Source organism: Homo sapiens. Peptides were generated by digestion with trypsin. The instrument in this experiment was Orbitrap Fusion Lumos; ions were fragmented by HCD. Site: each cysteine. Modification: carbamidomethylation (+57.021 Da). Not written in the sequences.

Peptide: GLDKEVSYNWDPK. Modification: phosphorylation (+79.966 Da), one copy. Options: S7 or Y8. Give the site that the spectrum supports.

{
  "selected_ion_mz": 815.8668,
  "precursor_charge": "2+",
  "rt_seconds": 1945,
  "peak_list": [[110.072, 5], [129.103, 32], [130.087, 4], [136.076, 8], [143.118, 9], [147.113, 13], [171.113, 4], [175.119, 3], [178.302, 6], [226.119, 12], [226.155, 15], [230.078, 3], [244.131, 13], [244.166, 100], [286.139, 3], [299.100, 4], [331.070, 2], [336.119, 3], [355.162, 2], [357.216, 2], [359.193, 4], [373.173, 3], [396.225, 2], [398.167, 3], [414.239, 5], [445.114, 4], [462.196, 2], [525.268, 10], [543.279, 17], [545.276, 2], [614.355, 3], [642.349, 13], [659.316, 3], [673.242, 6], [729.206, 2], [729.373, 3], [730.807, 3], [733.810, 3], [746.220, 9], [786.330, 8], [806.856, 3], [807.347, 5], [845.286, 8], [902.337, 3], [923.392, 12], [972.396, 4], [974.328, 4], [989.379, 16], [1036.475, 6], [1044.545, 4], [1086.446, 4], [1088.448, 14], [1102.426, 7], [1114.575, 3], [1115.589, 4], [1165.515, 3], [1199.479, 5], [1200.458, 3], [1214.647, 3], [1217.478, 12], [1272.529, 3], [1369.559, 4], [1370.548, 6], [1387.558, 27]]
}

Y8 is the site: GLDKEVSY[Phospho]NWDPK. b7 at 729.373 and y6 at 902.337 can be matched with the modification on Y8, but not with it on S7.

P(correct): 99%
Explained peaks: 129.103 -> y1-H2O, 130.087 -> y1-NH3, 136.076 -> imm Y, 143.118 -> a2, 147.113 -> y1, 171.113 -> b2, 226.155 -> y2-H2O, 244.131 -> int DK, 244.166 -> y2, 286.139 -> b3, 331.070 -> int SY[Phospho], 355.162 -> int DKE-H2O, 357.216 -> int LDK, 359.193 -> y3, 373.173 -> int DKE, 396.225 -> b4-H2O, 414.239 -> b4, 445.114 -> int SY[Phospho]N, 525.268 -> b5-H2O, 543.279 -> b5, 545.276 -> y4, 614.355 -> a6, 642.349 -> b6, 659.316 -> y5, 729.373 -> b7, 730.807 -> y11++, 733.810 -> b12-H2O++, 806.856 -> precursor-H2O++, 807.347 -> precursor-NH3++, 902.337 -> y6, 972.396 -> b8, 989.379 -> y7, 1086.446 -> b9, 1088.448 -> y8, 1199.479 -> y9-H2O, 1200.458 -> y9-NH3, 1217.478 -> y9, 1272.529 -> b10, 1369.559 -> b11-H2O, 1370.548 -> b11-NH3, 1387.558 -> b11